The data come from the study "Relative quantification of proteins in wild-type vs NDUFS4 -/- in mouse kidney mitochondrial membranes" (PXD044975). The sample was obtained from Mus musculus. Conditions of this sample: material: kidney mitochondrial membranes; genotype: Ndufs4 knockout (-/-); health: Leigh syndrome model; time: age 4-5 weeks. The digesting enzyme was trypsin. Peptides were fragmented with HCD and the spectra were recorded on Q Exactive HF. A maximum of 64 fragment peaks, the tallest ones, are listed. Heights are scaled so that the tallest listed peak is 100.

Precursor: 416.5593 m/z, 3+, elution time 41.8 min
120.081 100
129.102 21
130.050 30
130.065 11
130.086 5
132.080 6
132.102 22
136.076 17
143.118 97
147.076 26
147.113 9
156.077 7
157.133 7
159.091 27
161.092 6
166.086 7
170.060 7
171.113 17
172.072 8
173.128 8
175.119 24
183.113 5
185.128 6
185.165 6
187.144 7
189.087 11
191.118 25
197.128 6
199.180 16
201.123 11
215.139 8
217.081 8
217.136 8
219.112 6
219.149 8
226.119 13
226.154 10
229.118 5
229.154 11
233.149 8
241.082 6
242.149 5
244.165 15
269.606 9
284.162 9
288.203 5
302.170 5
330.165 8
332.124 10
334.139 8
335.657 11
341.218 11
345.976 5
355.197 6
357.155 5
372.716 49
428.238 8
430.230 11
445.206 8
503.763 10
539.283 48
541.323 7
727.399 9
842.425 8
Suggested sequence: GIAFDWINRR
Assignment confidence: 0.99
PTMs: none
Chemical formula: C57H86N18O14
Calculated monoisotopic mass: 1246.6571 Da
Precursor error: -0.8 ppm
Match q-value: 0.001
From protein: Low-density lipoprotein receptor-related protein 2 (Lrp2, A2ARV4)
Protein positions: 2471-2480
Precursor neutral mass: 1246.656 Da
Fragment ions:
m/z 120.081: immonium F
m/z 143.118: a2
m/z 157.133: internal-IA-CO
m/z 159.091: immonium W
m/z 171.113: b2
m/z 175.119: y1
m/z 185.128: internal-IA
m/z 191.118: internal-AF-CO
m/z 219.112: internal-AF
m/z 242.149: b3
m/z 334.139: internal-AFD
m/z 372.716: y5++
m/z 428.238: y3-NH3
m/z 430.230: y6++
m/z 503.763: y7++
m/z 539.283: y8++
m/z 541.323: y4-NH3
m/z 727.399: y5-NH3
m/z 842.425: y6-NH3